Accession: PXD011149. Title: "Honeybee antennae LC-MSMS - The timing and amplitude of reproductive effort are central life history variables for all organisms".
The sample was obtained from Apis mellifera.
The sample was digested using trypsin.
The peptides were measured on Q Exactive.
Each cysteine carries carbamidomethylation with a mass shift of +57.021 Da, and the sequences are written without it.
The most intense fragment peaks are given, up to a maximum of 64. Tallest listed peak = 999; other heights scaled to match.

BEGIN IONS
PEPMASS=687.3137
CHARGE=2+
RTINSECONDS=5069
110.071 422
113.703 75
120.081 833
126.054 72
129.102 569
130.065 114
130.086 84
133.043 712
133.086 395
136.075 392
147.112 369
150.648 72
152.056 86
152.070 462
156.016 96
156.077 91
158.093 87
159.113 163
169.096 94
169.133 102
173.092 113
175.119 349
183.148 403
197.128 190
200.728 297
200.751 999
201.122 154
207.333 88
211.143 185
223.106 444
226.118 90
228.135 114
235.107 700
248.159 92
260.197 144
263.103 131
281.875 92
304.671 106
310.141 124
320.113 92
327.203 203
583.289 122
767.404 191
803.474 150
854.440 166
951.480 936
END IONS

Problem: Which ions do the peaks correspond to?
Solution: 951.480 -> y8, 120.081 -> F immonium, 133.043 -> C(cam) immonium, 235.107 -> a2, 129.102 -> y1-H2O, 147.112 -> y1, 767.404 -> y6, 854.440 -> y7, 260.197 -> y2, 263.103 -> b2, 130.086 -> y1-NH3

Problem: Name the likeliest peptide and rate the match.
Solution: DFCPSWSSFLK, probability 99%

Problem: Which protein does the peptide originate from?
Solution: Transmembrane protein 268 isoform X3 (412598, A0A7M7GR44), residues 443 to 453.

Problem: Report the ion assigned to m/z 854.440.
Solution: Ion: y7. m/z: 854.440. Corresponds to the last 7 residues (SWSSFLK), charge 1+.